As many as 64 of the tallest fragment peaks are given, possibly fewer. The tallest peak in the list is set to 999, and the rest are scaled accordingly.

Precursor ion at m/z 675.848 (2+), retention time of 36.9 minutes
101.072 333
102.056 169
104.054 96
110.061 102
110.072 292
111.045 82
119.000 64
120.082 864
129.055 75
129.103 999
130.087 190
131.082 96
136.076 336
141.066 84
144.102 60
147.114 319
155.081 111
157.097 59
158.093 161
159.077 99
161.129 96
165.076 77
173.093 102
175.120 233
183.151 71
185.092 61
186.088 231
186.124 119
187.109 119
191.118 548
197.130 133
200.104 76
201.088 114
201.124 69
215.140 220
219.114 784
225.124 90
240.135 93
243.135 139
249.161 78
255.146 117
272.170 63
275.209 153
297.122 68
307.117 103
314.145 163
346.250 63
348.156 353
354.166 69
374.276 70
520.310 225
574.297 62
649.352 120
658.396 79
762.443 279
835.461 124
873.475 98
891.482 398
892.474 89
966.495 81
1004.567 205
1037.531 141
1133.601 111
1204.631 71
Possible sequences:
- NAQAMANEFVKK (0.99)
Modified residues: none; Formula: C58H95N17O18S; Theoretical neutral mass: 1349.6762 Da; Intensity explained: 37%; Source protein: Serine hydroxymethyltransferase (glyA, A0A2C9CE24); Organism: Kuenenia stuttgartiensis
Assignments: 147.114 is y1, 275.209 is y2, 374.276 is y3, 835.461 is y7, 966.495 is y8, 1037.531 is y9, 186.088 is b2, 314.145 is b3, 129.103 is y1-H2O, 130.087 is y1-NH3, 574.297 is y10-H2O++, 297.122 is b3-NH3, 158.093 is a2, 101.072 is immonium Q, 102.056 is immonium E, 104.054 is immonium M, 120.082 is immonium F

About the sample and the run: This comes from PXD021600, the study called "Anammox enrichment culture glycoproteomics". The study's record names Candidatus Kuenenia stuttgartensis and Candidatus Brocadia sapporoensis. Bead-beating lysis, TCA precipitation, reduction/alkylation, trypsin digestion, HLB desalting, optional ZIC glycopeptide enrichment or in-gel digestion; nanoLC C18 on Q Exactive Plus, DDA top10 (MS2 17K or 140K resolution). Recorded for this sample: material: enrichment culture biomass. Proteins were digested with trypsin. Frag. method: HCD.